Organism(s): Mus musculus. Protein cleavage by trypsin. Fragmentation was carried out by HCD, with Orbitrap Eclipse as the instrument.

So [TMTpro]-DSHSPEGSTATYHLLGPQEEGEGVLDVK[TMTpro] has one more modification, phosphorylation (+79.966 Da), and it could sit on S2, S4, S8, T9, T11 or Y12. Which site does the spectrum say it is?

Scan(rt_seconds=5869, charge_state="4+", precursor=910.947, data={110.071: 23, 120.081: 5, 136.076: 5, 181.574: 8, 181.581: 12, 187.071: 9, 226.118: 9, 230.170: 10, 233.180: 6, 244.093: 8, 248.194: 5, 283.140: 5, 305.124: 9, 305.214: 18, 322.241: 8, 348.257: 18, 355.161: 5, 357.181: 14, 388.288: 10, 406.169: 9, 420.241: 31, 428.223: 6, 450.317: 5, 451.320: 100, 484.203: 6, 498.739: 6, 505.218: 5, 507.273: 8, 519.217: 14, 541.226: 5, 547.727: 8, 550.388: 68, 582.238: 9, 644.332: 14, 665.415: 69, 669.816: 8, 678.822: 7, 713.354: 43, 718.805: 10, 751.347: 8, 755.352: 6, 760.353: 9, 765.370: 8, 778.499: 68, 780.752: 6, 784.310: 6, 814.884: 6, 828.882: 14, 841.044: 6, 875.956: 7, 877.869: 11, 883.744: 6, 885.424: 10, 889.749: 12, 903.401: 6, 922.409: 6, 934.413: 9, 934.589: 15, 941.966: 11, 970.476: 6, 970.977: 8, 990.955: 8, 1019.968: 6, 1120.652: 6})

Localized to S4: [TMTpro]-DSHS[Phospho]PEGSTATYHLLGPQEEGEGVLDVK[TMTpro]. The evidence from b2 at 507.273 and b3 at 644.332 fits S4 and not S2. Judged by b4²⁺ at 406.169, b6²⁺ at 519.217 and b7²⁺ at 547.727, the fit is to S4 and not to S8. S4 fits b4²⁺ at 406.169, b6²⁺ at 519.217 and b7²⁺ at 547.727; the alternative, T9, fails to.

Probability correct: 99%
Assigned peaks:
451.320: y1
665.415: y3
778.499: y4
550.388: y2
713.354: b4-H3PO4
420.241: b1
110.071: H immonium
305.214: intact tag
934.589: y6
828.882: b13-H3PO4²⁺
644.332: b3
357.181: b4-H3PO4²⁺
519.217: b6²⁺
877.869: b13²⁺
941.966: b15-H3PO4²⁺
718.805: b11-H2O²⁺
885.424: b14-H3PO4²⁺
187.071: internal EG
226.118: internal PQ
406.169: b4²⁺
934.413: b14²⁺
760.353: b12-H3PO4²⁺
582.238: b8-H2O²⁺
547.727: b7²⁺
990.955: b15²⁺
970.977: b16-H3PO4²⁺+i
507.273: b2
244.093: internal GEG
678.822: b11-H3PO4²⁺
841.044: b20³⁺
498.739: b7-H3PO4²⁺
484.203: internal PQEE
970.476: b16-H3PO4²⁺
1120.652: y8
283.140: internal GPQ
355.161: internal PQE
541.226: internal PQEEG
136.076: Y immonium